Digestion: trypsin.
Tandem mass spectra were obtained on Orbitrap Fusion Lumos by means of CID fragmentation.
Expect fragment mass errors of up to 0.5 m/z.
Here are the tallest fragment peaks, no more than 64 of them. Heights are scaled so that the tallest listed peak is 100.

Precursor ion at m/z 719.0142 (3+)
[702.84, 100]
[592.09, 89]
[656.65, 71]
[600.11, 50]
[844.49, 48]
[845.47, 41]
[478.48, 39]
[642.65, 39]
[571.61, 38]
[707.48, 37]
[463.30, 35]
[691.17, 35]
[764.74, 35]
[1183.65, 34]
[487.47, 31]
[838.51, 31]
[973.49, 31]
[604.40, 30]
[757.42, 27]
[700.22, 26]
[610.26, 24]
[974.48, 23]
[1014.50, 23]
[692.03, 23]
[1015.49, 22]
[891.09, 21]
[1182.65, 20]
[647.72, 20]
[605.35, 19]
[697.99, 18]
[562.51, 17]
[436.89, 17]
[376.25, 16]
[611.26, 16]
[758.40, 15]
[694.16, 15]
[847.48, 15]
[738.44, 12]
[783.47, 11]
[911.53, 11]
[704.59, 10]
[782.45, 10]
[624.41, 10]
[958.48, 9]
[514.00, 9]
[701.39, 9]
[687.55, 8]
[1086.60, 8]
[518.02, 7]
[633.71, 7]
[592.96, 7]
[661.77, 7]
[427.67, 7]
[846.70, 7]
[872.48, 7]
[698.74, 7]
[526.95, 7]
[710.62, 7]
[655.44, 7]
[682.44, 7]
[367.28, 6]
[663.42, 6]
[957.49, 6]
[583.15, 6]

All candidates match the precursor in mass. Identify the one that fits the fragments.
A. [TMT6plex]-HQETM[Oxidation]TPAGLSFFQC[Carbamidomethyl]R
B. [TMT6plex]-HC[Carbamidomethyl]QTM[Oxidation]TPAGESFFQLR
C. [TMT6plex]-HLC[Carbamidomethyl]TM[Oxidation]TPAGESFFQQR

Answer: A
Matched ions (b and y): 20 for A, 6 for B and 5 for C.

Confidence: very high, 99%
What each peak is: b1 367.28, b5^2 436.89, y3 463.30, b6^2 487.47, b8-H2O^2 562.51, b8^2 571.61, y10^2 592.09, b9^2 600.11, y4 610.26, b3 624.41, y11^2 642.65, b10^2 656.65, b11^2 700.22, y5 757.42, y5 iso1 758.40, y6 844.49, b5 872.48, y7 957.49, b6 973.49, b6 iso1 974.48, y8 1014.50, y10 1182.65